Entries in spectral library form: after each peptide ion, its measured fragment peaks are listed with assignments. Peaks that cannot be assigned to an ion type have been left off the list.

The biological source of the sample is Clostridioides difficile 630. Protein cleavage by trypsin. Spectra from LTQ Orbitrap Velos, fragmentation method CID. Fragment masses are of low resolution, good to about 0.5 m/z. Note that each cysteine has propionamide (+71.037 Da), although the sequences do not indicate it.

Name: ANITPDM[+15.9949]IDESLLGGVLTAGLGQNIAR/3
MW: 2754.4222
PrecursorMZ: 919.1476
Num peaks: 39
400.22 18 b4
473.31 24 y4
601.35 32 y5
602.39 7 y5 M+1
641.45 7 y6-NH3
658.37 100 y6
659.41 26 y6 M+1
771.50 26 y7
822.18 38 b16++
828.50 85 y8
829.50 22 y8 M+1
872.60 8 b8
878.67 23 b17++
899.56 26 y9
929.18 8 b18++
955.69 80 b19-H2O++
964.73 8 b19++
993.22 65 b20++
1000.63 26 y10
1001.67 7 y10 M+1
1040.75 12 b21-H2O++
1049.85 61 b21++
1078.01 26 b22++
1113.68 16 y11
1142.41 15 b23++
1169.88 32 y23-H2O++
1178.56 25 y23++
1199.42 23 b24++
1220.31 11 y24-H2O++
1229.51 27 y24++
1255.86 80 b25++
1282.45 13 b26-H2O++
1291.38 51 b26++
1316.73 7 b12
1429.85 15 b13
1430.87 8 b13 M+1
1642.86 14 b16
1643.95 10 b16 M+1
1756.01 8 b17
Match confidence: 0.99

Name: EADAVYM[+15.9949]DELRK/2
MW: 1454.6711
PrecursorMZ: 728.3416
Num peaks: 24
298.14 4 b3-H2O
369.14 6 b4-H2O
387.15 4 b4
416.35 4 y3
535.41 4 y8++
545.41 12 y4
546.45 2 y4 M+1
570.97 25 y9++
628.54 14 y10++
631.26 2 b6-H2O
649.28 2 b6
660.46 8 y5
661.44 3 y5 M+1
719.50 100 precursor-H2O++
807.43 9 y6
808.49 3 y6 M+1
911.27 2 b8
912.32 2 b8 M+1
952.52 5 y7-H2O
970.57 34 y7
971.57 14 y7 M+1
1069.61 9 y8
1070.65 3 y8 M+1
1255.68 2 y10
Match confidence: 0.99

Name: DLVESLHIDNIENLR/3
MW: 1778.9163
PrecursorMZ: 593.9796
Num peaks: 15
201.09 9 a2
229.10 9 b2
328.17 4 b3
518.04 9 y13+++
531.29 13 y4
532.32 2 y4 M+1
562.23 4 y9++
568.95 3 b10++
616.44 2 b11-H2O++
618.95 3 y10++
625.51 8 b11++
662.43 10 y11++
718.19 12 y12-H2O++ or y12-NH3++
727.08 62 y12++
776.63 100 y13++
Match confidence: 0.99

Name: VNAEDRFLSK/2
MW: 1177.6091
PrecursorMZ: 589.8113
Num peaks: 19
214.18 8 b2
234.12 9 y2
483.46 26 y8++
494.40 7 y4
529.32 8 b5
540.43 58 y9++
580.53 100 precursor-H2O++
650.45 31 y5
651.53 7 y5 M+1
765.51 20 y6
766.49 7 y6 M+1
832.52 8 b7
894.65 12 y7
945.56 48 b8
946.55 18 b8 M+1
965.61 26 y8
966.59 11 y8 M+1
1032.55 24 b9
1033.63 8 b9 M+1
Match confidence: 0.99

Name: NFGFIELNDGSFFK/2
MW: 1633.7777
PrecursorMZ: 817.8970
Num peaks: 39
245.16 4 b2-NH3
262.11 10 b2
294.25 4 y2
319.16 17 b3
438.30 9 a4
441.27 7 y3
449.25 7 b4-NH3
466.26 22 b4
528.36 6 y4
551.44 4 a5
562.33 11 b5-NH3
579.37 16 b5
580.36 4 b5 M+1
585.38 20 y5
687.52 7 y12++
691.40 17 b6-NH3
700.41 12 y6
708.42 8 b6
761.00 17 y13++
803.62 6 b7-H2O
804.55 10 b7-NH3
805.55 7 b7-NH3 M+1
918.45 5 b8-NH3
927.55 43 y8
928.56 8 y8 M+1
935.59 4 b8
1050.59 7 b9
1056.60 100 y9
1057.58 24 y9 M+1
1169.67 90 y10
1170.67 21 y10 M+1
1194.66 5 b11
1316.81 13 y11
1317.80 4 y11 M+1
1373.78 47 y12
1374.82 13 y12 M+1
1471.75 4 b13-NH3
1488.81 7 b13
1489.82 4 b13 M+1
Match confidence: 0.99